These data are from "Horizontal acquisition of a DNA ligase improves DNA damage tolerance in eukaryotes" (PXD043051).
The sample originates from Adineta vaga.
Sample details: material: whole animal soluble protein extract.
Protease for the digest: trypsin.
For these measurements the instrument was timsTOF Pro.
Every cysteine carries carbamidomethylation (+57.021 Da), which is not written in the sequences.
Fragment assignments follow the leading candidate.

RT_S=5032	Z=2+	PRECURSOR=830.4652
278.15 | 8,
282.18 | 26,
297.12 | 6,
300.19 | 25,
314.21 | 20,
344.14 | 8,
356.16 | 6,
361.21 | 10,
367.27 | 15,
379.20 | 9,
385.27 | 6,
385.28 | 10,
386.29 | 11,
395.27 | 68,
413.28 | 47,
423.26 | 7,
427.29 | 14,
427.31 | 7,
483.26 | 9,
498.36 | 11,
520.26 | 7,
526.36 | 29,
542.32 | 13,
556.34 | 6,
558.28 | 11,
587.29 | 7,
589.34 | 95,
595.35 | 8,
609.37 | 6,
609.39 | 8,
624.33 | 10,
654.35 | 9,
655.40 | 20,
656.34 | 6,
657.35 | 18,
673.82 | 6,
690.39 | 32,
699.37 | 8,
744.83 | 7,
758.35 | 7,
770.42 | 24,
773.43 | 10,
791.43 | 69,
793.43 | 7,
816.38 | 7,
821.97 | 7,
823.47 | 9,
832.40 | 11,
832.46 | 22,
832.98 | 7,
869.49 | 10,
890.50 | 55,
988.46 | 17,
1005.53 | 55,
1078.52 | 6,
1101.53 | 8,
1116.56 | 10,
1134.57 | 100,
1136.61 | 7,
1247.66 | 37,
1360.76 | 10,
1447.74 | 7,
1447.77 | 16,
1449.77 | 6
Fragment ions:
| m/z | ion |
|---|---|
| 278.15 | y2 |
| 282.18 | b3-H2O |
| 300.19 | b3 |
| 314.21 | int. SLI |
| 379.20 | y3 |
| 385.28 | a4 |
| 395.27 | b4-H2O |
| 413.28 | b4 |
| 498.36 | a5 |
| 526.36 | b5 |
| 589.34 | y5 |
| 624.33 | y11++ |
| 655.40 | b6 |
| 690.39 | y6 |
| 770.42 | b7 |
| 773.43 | y7-H2O |
| 791.43 | y7 |
| 821.97 | prec-NH3++ |
| 869.49 | b8 |
| 890.50 | y8 |
| 1005.53 | y9 |
| 1116.56 | y10-H2O |
| 1134.57 | y10 |
| 1247.66 | y11 |
| 1360.76 | y12 |
| 1447.77 | y13 |
Putative peptide: LVSLIEDVTTPLTMK - confident
Chemical formula: C74H130N16O24S
Monoisotopic mass: 1658.9165 Da
Explained intensity: 70%
Backbone bonds with an ion: 11 of 14
Measured neutral mass: 1658.916 Da
Order taken from the database: L1-V2, P11-L12, M14-K15